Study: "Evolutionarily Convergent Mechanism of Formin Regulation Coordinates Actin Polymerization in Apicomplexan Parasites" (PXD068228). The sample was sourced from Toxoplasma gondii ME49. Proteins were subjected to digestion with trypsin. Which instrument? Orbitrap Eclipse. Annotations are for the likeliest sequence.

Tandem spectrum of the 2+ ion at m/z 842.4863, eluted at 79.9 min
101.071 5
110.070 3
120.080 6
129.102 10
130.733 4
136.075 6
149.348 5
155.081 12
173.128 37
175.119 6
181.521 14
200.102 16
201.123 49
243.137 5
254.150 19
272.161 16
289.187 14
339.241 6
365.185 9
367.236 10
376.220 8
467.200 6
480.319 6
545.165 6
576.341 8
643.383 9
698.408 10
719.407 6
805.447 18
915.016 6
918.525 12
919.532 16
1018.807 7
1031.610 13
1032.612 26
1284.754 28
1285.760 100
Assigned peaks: immonium Q 101.071, y1-H2O 129.102, internal-PG 155.081, a2 173.128, internal-AQ 200.102, b2 201.123, b3-H2O 254.150, b3 272.161, y3 289.187, internal-PGVL 367.236, y4 376.220, internal-PGVLL 480.319, y6 576.341, y15-NH3^2 698.408, y9 805.447, y10 918.525, y11 1031.610, y14 1284.754
Potential peptides: {"SLAQPGVLLSAATVSAAK": "very strong, 99%"}
Modifications: none | Chemical formula: C74H130N20O24 | Mass error: +0.8 ppm | Share of listed intensity explained: 54% | Backbone bonds with an ion: 9 of 17 | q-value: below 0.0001 | Source protein: Chorein N-terminal domain-containing protein (TGME49_291180, S8F0C5) | Residues: 1127-1144 | Protein's organism: Toxoplasma gondii | Order not fixed by the main ion series: S1-L2, P5-V7, S10-A12, T13-V14, A16-K18